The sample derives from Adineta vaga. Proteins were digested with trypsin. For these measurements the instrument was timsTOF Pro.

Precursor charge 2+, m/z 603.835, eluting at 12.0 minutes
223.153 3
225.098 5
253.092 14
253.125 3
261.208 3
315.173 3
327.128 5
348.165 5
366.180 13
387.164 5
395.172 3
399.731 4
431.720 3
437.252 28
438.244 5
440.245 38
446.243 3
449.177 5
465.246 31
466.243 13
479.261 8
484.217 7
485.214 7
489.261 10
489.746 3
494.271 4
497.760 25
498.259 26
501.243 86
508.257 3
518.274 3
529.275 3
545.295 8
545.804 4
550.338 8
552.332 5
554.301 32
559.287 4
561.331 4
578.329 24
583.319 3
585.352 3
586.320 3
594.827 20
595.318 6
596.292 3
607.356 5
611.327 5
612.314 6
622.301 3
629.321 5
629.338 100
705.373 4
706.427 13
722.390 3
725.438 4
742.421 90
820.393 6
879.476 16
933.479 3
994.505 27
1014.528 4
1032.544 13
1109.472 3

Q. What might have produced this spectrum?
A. VIDHLKPNDR
P(correct): 0.99

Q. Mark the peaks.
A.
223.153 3 unassigned
225.098 5 DH-CO internal
253.092 14 DH internal
253.125 3 unassigned
261.208 3 unassigned
315.173 3 y5^2
327.128 5 PND internal
348.165 5 unassigned
366.180 13 IDH internal
387.164 5 y3-NH3
395.172 3 unassigned
399.731 4 unassigned
431.720 3 unassigned
437.252 28 a4
438.244 5 unassigned
440.245 38 y7^2
446.243 3 unassigned
449.177 5 unassigned
465.246 31 b4
466.243 13 unassigned
479.261 8 IDHL internal
484.217 7 y4-NH3
485.214 7 unassigned
489.261 10 unassigned
489.746 3 unassigned
494.271 4 DHLK internal
497.760 25 y8^2
498.259 26 y8^2+i
501.243 86 y4
508.257 3 b9-NH3^2
518.274 3 unassigned
529.275 3 unassigned
545.295 8 y9-H2O^2
545.804 4 unassigned
550.338 8 a5
552.332 5 unassigned
554.301 32 y9^2
559.287 4 unassigned
561.331 4 unassigned
578.329 24 b5
583.319 3 unassigned
585.352 3 unassigned
586.320 3 unassigned
594.827 20 precursor-H2O^2
595.318 6 precursor-NH3^2
596.292 3 unassigned
607.356 5 unassigned
611.327 5 y5-H2O
612.314 6 y5-NH3
622.301 3 unassigned
629.321 5 unassigned
629.338 100 y5
705.373 4 unassigned
706.427 13 b6
722.390 3 unassigned
725.438 4 unassigned
742.421 90 y6
820.393 6 unassigned
879.476 16 y7
933.479 3 unassigned
994.505 27 y8
1014.528 4 b9-H2O
1032.544 13 b9
1109.472 3 unassigned

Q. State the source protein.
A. Uncharacterized protein (EDS130_LOCUS13737, A0A814F564, Adineta ricciae), residues 311 to 320; number of other genes with the same peptide: 1.